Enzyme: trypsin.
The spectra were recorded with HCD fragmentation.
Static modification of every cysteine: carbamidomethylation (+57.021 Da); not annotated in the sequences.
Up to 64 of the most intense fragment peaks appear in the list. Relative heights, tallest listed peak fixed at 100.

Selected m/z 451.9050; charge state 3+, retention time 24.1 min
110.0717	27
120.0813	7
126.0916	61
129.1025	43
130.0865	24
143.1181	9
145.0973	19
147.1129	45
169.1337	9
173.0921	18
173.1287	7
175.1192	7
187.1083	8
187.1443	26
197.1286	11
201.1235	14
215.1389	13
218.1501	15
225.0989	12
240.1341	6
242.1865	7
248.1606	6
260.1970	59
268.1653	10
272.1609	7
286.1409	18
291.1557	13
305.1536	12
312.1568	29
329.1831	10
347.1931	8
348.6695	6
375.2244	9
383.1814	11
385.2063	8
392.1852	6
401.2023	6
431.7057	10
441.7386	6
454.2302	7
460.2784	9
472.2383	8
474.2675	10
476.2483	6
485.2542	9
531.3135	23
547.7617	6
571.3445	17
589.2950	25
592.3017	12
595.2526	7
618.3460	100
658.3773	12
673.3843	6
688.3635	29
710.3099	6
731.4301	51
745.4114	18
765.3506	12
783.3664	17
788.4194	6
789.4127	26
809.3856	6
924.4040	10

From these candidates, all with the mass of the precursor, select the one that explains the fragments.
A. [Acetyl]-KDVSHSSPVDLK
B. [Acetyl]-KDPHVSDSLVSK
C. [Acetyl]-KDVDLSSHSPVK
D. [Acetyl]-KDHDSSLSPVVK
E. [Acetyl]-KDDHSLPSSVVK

A

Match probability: 99%
Peak annotations: y2 at 260.1970, y1 at 147.1129, y1-H2O at 129.1025, int(PVD) at 312.1568, imm(H) at 110.0717, y1-NH3 at 130.0865, b2 at 286.1409, y7 at 745.4114, y5 at 571.3445, b7 at 783.3664, y6 at 658.3773, b5 2+ at 305.1536, b7-H2O at 765.3506, y11 2+ at 592.3017, b7-H2O 2+ at 383.1814, b8-H2O 2+ at 431.7057, y9 2+ at 485.2542, a1 at 143.1181, y3 at 375.2244, b4 at 472.2383, b3 at 385.2063, y2-H2O at 242.1865, b4-H2O at 454.2302, b6 2+ at 348.6695, y8 2+ at 441.7386, y9-H2O 2+ at 476.2483, b7 2+ at 392.1852, b10 2+ at 547.7617